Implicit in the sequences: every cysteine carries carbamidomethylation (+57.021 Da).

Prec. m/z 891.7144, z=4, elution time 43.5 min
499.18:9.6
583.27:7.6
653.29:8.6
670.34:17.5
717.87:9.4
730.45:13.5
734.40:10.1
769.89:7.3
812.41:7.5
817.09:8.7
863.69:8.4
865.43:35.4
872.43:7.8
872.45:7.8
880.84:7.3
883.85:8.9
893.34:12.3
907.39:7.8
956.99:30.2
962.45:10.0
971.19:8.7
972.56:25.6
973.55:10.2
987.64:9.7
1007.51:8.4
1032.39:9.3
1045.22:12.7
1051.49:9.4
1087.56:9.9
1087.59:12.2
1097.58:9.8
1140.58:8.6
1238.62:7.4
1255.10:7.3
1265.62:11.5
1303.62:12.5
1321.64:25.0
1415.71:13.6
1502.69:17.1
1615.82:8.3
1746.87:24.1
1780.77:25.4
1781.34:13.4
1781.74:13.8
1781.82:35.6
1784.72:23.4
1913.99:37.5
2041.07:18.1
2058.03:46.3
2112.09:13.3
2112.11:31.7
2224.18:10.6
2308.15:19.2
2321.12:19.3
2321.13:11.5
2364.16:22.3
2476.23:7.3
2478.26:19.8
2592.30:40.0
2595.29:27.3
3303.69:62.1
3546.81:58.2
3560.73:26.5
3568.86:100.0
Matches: {"LFDNYKDIQTTIAKPAEDKDGIN[Deamidated]GGGAAILNATK": "85%"}
Modifications: deamidation on N23
Precursor mass error: +3.6 ppm
Explained intensity: 27%
Bond coverage: 12 of 33
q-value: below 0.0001
From protein: Thiol-activated cytolysin (D1631_06400, A0A3M7L8Z7)
Organism: Chryseobacterium nematophagum
Measured neutral mass: 3562.828 Da
Interpreted peaks: [(730.45, "y7"), (972.56, "y11"), (1087.56, "y12"), (1615.82, "y17"), (956.99, "y20++"), (2041.07, "y21"), (2112.09, "y22"), (971.19, "y29+++"), (3303.69, "y32"), (653.29, "b5"), (1238.62, "b10"), (670.34, "b11++"), (2364.16, "b21"), (2592.30, "b23"), (1321.64, "b11-H2O"), (717.87, "b12-H2O++")]

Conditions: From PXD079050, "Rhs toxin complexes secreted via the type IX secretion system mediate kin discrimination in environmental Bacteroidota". Sample source (organism): Chryseobacterium nematophagum. The sample: material: culture supernatant (secreted proteins); genotype: wild type; time: overnight culture; extract: TCA precipitation. The enzyme used for digestion was trypsin. The mass spectrometer was timsTOF HT.